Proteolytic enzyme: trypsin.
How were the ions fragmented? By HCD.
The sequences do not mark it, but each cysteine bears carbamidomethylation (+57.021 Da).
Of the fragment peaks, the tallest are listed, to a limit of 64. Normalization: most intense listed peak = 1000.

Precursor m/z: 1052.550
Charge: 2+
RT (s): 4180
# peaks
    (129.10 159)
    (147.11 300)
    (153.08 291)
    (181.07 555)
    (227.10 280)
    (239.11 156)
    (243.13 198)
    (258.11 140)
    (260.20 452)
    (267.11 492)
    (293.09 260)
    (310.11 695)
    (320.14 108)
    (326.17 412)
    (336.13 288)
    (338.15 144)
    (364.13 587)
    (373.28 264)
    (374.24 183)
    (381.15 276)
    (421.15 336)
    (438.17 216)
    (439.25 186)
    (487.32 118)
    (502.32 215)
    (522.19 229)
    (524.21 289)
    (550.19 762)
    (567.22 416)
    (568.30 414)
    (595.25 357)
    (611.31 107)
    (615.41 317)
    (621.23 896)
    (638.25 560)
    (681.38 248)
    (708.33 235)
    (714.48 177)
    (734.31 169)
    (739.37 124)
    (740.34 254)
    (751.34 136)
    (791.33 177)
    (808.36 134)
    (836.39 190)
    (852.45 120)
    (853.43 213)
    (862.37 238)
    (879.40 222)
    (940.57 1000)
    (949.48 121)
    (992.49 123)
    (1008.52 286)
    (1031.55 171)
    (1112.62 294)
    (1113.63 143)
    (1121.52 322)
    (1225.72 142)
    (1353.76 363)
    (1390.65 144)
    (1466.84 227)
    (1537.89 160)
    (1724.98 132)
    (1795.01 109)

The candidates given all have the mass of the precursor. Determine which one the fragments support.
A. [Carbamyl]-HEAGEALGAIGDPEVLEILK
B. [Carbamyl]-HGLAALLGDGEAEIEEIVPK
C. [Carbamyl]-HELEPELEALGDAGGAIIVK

Which one? A, [Carbamyl]-HEAGEALGAIGDPEVLEILK. How many b and y ions does each candidate match? 23 for A, 2 for B and 4 for C.

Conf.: 99%
Annotation: 940.57 -> y8, 310.11 -> b2, 638.25 -> b6, 181.07 -> b1, 260.20 -> y2, 567.22 -> b5, 568.30 -> int. PEVLE, 326.17 -> int. PEV, 1353.76 -> y13, 615.41 -> y5, 147.11 -> y1, 1112.62 -> y10, 153.08 -> a1, 227.10 -> int. PE, 381.15 -> b3, 373.28 -> y3, 681.38 -> int. PEVLEI, 1466.84 -> y14, 879.40 -> b9, 438.17 -> b4, 502.32 -> y4, 243.13 -> int. LE, 439.25 -> int. PEVL, 714.48 -> y6, 1537.89 -> y15, 129.10 -> y1-H2O, 1225.72 -> y11, 258.11 -> int. EAG, 751.34 -> b7, 808.36 -> b8, 992.49 -> b10, 1795.01 -> y18